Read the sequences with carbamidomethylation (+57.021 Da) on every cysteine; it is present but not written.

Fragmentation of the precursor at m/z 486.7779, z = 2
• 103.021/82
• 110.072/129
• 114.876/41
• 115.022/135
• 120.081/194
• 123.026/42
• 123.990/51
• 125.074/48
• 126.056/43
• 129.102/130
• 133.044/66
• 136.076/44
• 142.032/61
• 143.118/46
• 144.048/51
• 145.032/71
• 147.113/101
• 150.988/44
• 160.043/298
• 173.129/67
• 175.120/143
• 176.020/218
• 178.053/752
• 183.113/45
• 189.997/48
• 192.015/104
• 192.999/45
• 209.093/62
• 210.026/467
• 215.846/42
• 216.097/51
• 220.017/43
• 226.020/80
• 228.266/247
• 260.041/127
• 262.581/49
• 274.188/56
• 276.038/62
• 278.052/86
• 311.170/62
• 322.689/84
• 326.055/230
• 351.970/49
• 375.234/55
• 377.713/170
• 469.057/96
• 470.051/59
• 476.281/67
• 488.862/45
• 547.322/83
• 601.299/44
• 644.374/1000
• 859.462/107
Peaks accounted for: 175.120 y1, 274.188 y2, 375.234 y3, 476.281 y4, 547.322 y5, 644.374 y6, 322.689 y6^2, 859.462 y8, 377.713 y7-18^2, 183.113 b2-18, 311.170 b3-18, 173.129 a2
Proposed sequence: LSQPATTVR (prob. 0.99)
Modified residues: none
Theoretical neutral mass: 971.5400 Da
Error: +1.3 ppm
Matched intensity: 29%
Bond coverage: 7 of 8
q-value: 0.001
Neutral mass: 971.541 Da

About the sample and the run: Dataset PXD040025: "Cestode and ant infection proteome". Material from Temnothorax nylanderi was analysed. Digest: trypsin. Acquisition details: instrument Q Exactive HF, fragmentation HCD.